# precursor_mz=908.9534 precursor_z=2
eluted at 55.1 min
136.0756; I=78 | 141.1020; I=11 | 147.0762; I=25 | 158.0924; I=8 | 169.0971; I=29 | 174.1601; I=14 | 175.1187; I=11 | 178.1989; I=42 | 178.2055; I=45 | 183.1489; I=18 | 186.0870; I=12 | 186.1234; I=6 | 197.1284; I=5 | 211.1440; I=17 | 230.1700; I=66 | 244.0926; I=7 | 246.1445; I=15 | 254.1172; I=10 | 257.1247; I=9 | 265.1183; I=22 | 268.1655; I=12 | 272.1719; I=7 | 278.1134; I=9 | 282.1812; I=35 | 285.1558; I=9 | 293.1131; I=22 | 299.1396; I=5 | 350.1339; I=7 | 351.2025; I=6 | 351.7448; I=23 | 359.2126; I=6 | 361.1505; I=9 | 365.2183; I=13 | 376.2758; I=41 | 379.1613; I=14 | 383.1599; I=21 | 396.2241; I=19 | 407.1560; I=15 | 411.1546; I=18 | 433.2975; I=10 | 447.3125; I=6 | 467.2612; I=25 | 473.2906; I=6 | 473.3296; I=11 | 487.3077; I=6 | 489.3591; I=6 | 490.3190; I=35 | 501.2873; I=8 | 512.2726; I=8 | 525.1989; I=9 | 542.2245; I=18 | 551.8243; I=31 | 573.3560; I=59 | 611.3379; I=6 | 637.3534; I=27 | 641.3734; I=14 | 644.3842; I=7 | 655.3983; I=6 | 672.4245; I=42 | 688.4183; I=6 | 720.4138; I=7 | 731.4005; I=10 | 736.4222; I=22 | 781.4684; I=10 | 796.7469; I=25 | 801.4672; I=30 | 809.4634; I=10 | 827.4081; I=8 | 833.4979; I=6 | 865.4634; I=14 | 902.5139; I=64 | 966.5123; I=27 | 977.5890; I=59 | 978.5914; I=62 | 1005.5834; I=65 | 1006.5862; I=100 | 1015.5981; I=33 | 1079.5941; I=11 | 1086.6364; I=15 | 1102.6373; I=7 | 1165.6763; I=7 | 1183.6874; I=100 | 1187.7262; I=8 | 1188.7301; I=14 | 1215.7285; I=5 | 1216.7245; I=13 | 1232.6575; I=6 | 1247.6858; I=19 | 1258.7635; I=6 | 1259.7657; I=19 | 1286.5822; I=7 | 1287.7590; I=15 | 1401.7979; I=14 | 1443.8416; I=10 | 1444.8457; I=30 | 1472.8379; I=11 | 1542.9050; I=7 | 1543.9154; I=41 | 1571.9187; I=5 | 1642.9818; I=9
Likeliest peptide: YEGGYPALTEVM[+15.9949]NK[+229.1629] (99%)
Calculated mass: 1815.8916 Da
Error: +0.4 ppm
Intensity explained: 38%
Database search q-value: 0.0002
Source protein: Protein NipSnap homolog 2 (Nipsnap2, O55126)
Protein positions: 125-138
Measured neutral mass: 1815.892 Da
Identified fragments: 1183.6874 (y9-CH4SO), 136.0756 (imm(Y)), 230.1700 (cleaved tag), 902.5139 (y6-CH4SO), 573.3560 (y3-CH4SO), 672.4245 (y4-CH4SO), 376.2758 (y1), 490.3190 (y2), 1015.5981 (y7-CH4SO), 801.4672 (y5-CH4SO), 966.5123 (y6), 637.3534 (y3), 736.4222 (y4), 265.1183 (a2), 293.1131 (b2), 1247.6858 (y9), 1086.6364 (y8-CH4SO), 407.1560 (b4), 865.4634 (y5), 379.1613 (a4), 1079.5941 (y7), 350.1339 (b3), 473.2906 (y2-NH3)

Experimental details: The sample material stems from Mus musculus. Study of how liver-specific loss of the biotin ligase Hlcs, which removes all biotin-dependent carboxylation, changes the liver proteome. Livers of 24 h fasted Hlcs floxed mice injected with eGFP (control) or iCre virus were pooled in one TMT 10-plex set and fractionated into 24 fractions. Experimental condition: run type: fraction series; material: liver; genotype: Hlcs floxed; time: 24 h fasted; tmt mix: eGFP-injected control and iCre-injected Hlcs liver knockout; fraction: 19. Proteolysis was carried out with trypsin. Instrument: Orbitrap Fusion Lumos (fragmentation by HCD).